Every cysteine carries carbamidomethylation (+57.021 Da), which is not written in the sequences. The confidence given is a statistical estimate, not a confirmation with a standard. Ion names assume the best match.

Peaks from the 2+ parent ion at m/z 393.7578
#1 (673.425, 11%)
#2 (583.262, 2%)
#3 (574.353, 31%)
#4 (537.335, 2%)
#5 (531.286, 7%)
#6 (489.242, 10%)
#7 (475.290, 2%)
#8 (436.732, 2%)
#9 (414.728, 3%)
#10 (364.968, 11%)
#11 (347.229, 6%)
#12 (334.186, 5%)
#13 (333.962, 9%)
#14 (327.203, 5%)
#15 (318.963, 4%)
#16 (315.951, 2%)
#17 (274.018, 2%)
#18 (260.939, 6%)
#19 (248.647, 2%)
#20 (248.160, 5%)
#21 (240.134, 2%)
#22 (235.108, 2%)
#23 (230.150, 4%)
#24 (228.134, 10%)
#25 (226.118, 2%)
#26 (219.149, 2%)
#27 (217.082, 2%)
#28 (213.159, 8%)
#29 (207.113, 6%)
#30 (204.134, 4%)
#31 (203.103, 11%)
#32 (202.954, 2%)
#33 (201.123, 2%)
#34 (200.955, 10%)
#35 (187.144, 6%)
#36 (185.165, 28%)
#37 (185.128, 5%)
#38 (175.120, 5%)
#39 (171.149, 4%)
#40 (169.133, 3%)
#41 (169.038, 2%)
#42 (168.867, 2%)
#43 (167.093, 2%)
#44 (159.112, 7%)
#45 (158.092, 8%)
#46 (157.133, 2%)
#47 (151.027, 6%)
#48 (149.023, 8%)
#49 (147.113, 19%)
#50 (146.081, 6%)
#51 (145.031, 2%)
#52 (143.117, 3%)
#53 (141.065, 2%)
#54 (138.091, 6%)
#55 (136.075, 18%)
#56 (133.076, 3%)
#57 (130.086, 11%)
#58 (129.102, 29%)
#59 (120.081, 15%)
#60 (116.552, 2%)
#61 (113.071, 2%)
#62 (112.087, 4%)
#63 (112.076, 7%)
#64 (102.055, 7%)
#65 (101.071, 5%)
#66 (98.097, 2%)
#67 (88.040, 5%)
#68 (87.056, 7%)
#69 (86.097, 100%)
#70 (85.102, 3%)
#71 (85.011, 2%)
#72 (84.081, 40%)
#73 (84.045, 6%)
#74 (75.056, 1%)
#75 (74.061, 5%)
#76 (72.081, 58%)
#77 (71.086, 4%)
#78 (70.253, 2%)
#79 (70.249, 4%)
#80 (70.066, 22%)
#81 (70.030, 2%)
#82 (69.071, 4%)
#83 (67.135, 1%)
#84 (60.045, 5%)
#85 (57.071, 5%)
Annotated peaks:
ion	m/z
y1	147.113
y2	248.160
y3	347.229
y4	475.290
y5	574.353
y6	673.425
b2	213.159
y1-H2O	129.102
y1-NH3	130.086
y2-H2O	230.150
a2	185.165
internal-VT	201.123
internal-VQ	228.134
internal-VVQ	327.203
imm. V	72.081
imm. T	74.061
imm. Q-NH3	84.045
imm. K-NH3	84.081
imm. L/I	86.097
imm. Q	101.071
First choice: IVVQVTK
Estimated confidence: 50%
Also possible: IVNLVTK (35%)
Different peptides fit this precursor.
Neutral mass: 785.501 Da

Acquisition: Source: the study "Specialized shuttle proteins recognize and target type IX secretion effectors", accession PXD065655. Organism: Flavobacterium johnsoniae. The sample: strain: CJ1827 (streptomycin-resistant derivative of ATCC 17061); material: cell lysate; medium: Casitone Yeast Extract (CYE); extract: anti-GFP co-immunoprecipitation after DSSO cross-linking. Digested with trypsin. The experiment used Q Exactive Plus as its mass spectrometer. Fragment peaks have been charge-reduced to 1+ wherever their charge could be determined.